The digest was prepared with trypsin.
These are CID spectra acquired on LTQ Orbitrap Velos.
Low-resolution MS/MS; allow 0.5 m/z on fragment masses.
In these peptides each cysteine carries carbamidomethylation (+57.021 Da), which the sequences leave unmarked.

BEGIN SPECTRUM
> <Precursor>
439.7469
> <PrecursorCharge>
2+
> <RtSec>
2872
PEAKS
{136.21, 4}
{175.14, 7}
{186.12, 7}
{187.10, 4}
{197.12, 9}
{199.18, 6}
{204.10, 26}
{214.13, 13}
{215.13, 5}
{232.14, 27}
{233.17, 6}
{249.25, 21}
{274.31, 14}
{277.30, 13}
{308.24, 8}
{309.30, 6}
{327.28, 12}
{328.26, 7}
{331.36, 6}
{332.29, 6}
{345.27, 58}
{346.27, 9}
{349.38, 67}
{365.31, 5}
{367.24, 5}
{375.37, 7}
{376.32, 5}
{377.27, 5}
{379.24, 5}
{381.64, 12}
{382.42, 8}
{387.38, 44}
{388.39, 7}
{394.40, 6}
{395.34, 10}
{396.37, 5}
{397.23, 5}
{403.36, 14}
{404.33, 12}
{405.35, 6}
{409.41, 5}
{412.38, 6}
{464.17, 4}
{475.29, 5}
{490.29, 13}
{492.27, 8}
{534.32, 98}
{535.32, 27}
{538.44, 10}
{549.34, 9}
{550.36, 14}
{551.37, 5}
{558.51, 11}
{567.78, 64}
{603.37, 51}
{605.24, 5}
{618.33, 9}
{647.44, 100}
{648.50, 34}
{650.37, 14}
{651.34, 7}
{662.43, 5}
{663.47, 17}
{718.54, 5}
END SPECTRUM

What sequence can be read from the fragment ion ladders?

Since the precursor at m/z 439.7469 has charge 2+, its neutral mass is 877.479 Da.

y ladder, read from the C-terminal end, beginning with water plus a proton (19.018):
y1 175.14: +156.12 = R
y2 274.31: +99.17 = V
y3 387.38: +113.07 = L/I
y4 534.32: +146.94 = F
y5 647.44: +113.12 = L/I
y6 718.54: +71.10 = A
From the final y ion to the full peptide (MH+): 159.95 = C(+57.02)

b ladder from the N-terminus, baseline proton = 1.007:
b2 232.14: +231.13 = a gap that may be A + C(+57.02) (this step gives no order)
b3 345.27: +113.13 = L/I
b4 492.27: +147.00 = F
Gap between the last b ion and the whole peptide (MH+, less water): 368.21 = unidentified residues

CALFLVR matches; calculated mass 877.484 Da. Caveat: nothing in these steps tells L from I.

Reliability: 99%
Peak annotations: 175.14 [y1], 274.31 [y2], 387.38 [y3], 534.32 [y4], 647.44 [y5], 718.54 [y6], 232.14 [b2], 345.27 [b3], 492.27 [b4], 214.13 [b2-H2O], 327.28 [b3-H2O], 204.10 [a2], 388.39 [y3 13C], 535.32 [y4 13C], 648.50 [y5 13C]